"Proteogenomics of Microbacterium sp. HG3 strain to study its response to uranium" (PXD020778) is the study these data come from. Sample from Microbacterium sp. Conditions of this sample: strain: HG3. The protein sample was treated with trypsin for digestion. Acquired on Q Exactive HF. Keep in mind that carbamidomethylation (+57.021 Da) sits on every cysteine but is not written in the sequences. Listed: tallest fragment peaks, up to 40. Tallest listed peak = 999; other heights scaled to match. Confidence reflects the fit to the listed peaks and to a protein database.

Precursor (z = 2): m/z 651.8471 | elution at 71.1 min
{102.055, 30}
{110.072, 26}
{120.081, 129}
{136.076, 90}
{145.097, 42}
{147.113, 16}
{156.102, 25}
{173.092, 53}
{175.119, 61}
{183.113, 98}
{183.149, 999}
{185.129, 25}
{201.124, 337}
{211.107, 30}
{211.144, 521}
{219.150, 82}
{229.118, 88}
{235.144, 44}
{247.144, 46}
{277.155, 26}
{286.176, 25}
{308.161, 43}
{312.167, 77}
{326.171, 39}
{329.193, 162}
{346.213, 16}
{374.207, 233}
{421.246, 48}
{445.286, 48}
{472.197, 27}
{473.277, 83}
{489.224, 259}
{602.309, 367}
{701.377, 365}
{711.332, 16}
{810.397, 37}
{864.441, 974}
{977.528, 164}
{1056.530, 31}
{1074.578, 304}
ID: EVPIYVLCPGR
Assignment confidence: 0.95
Chemical formula: C59H95N15O16S
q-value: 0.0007
Order not fixed by the main ion series: E1-V2, Y5-L7, P9-G10
Fragment annotation:
a1	102.055
imm Y	136.076
y1	175.119
int(PI-CO)	183.149
a2	201.124
b2-H2O	211.107
int(PI)	211.144
b2	229.118
int(IY)	277.155
b3-H2O	308.161
y3-NH3	312.167
b3	326.171
y3	329.193
int(PIY)	374.207
b4-H2O	421.246
y4-NH3	472.197
int(VPIY)	473.277
y4	489.224
y7	864.441
y8	977.528
y9	1074.578